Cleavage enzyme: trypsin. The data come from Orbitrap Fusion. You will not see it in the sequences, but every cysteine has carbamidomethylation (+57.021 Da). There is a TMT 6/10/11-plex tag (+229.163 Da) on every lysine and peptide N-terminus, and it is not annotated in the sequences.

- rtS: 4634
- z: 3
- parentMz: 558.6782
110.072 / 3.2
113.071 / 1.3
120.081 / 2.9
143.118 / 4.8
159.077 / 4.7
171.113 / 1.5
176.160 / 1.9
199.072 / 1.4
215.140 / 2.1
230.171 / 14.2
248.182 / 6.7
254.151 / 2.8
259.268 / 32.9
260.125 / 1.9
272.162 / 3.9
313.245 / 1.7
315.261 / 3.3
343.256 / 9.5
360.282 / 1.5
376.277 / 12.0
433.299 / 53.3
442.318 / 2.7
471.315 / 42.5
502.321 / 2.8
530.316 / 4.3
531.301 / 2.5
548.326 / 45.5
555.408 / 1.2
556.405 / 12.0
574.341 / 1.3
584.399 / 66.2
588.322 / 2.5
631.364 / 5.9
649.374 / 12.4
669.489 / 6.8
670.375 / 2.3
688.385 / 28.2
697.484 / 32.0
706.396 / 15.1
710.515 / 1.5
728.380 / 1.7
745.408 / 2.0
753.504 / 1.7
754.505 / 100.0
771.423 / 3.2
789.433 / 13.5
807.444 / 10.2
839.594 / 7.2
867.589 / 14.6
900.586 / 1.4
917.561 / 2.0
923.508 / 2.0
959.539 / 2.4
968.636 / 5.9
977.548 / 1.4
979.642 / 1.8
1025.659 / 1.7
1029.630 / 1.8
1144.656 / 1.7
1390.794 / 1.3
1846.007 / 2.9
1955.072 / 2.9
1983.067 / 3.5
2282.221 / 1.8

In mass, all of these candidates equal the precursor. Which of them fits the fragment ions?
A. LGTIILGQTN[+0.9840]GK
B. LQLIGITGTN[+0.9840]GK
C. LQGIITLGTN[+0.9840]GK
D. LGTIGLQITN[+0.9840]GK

Answer B: LQLIGITGTN[+0.9840]GK.

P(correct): 99%
Peaks accounted for:
143.118	int(IG-CO)
159.077	int(TG)
171.113	int(IG)
215.140	int(IT)
230.171	tag ion
254.151	int(GIT-H2O)
260.125	int(TGT)
272.162	int(GIT)
315.261	a1
343.256	b1
376.277	y1
433.299	y2
471.315	b2
530.316	y3-H2O
531.301	y3-NH3
548.326	y3
556.405	a3
584.399	b3
631.364	y4-H2O
649.374	y4
669.489	a4
688.385	y5-H2O
697.484	b4
706.396	y5
754.505	b5
789.433	y6-H2O
807.444	y6
839.594	a6
867.589	b6
959.539	y8-H2O
968.636	b7
977.548	y8
1025.659	b8